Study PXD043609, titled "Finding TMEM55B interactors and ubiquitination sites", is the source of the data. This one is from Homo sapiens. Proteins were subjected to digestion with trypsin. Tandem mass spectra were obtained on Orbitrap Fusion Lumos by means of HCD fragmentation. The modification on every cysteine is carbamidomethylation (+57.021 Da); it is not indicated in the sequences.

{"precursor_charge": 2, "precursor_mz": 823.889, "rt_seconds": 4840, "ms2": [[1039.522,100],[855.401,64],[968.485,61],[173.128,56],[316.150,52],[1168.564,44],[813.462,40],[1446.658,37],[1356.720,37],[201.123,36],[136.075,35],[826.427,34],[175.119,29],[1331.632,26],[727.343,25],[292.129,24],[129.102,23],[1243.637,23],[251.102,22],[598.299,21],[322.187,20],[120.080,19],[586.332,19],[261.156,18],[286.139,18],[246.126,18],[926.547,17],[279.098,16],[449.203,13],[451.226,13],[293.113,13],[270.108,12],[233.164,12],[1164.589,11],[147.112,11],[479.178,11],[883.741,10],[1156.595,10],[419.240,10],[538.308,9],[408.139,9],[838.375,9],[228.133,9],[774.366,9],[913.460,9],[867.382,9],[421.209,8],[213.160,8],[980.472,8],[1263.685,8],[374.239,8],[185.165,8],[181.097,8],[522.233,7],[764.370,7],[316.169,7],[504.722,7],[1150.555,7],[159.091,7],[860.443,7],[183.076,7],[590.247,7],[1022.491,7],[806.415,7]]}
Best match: SLDYEALQEFEFR
Posterior probability: 99%
Monoisotopic mass: 1645.7624 Da
Explained intensity: 59%
Cleavages seen: 11 of 12
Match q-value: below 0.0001
Source protein: Protocadherin beta-14 (PCDHB14, Q9Y5E9)
Residues: 518-530
Protein's organism: Homo sapiens
Neutral mass: 1645.763 Da
Order not fixed by the main ion series: S1-L2
Peak assignments: 175.119: y1, 322.187: y2, 451.226: y3, 598.299: y4, 727.343: y5, 855.401: y6, 968.485: y7, 1039.522: y8, 1168.564: y9, 1331.632: y10, 1446.658: y11, 201.123: b2, 316.150: b3, 838.375: y6-NH3, 1022.491: y8-NH3, 1150.555: y9-H2O, 590.247: b5-H2O, 774.366: b7-H2O, 173.128: a2, 251.102: int DY-CO, 279.098: int DY, 293.113: int YE, 408.139: int DYE, 479.178: int DYEA, 120.080: Imm-F, 136.075: Imm-Y